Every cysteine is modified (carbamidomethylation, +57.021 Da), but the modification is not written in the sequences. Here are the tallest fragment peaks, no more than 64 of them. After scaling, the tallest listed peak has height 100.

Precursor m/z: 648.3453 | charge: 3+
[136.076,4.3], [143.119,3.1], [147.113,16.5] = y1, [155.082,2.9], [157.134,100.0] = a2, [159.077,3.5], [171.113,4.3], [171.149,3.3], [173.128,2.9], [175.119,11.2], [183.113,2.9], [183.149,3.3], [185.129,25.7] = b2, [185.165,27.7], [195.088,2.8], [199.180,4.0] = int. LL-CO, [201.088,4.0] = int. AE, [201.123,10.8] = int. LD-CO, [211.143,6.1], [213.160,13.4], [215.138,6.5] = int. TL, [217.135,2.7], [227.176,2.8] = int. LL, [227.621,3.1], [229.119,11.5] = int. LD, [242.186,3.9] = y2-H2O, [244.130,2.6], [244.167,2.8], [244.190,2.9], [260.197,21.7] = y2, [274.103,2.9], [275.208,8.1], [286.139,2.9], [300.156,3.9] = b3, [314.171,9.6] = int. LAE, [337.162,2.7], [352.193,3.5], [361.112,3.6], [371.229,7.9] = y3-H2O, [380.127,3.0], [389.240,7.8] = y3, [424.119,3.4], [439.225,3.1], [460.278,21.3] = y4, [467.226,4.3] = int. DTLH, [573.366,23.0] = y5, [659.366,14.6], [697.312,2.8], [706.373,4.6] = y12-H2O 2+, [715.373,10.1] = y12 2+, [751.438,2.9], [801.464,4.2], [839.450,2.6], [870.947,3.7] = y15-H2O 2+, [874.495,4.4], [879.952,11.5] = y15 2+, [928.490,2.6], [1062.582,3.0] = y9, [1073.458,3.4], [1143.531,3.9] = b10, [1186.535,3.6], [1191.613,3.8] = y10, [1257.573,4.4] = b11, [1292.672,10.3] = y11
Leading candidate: ALDTLHTEFDNLLAELK (prob. 99%)
Elemental formula: C87H139N21O29
Calculated mass: 1942.0048 Da
Matched intensity: 65%
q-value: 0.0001
Protein: Group II decarboxylase family protein (MXAN_5012, Q1D2F6)
Protein positions: 73-89
Observed mass: 1942.014 Da
Order not fixed by the main ion series: A1-L2, T4-L5, F9-D10

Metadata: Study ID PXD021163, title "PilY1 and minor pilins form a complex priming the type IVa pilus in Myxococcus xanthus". The sample is from Myxococcus xanthus DK 1622. Experimental condition: strain: DK1622 derivative. Peptides were generated by digestion with trypsin. Instrument | Q Exactive.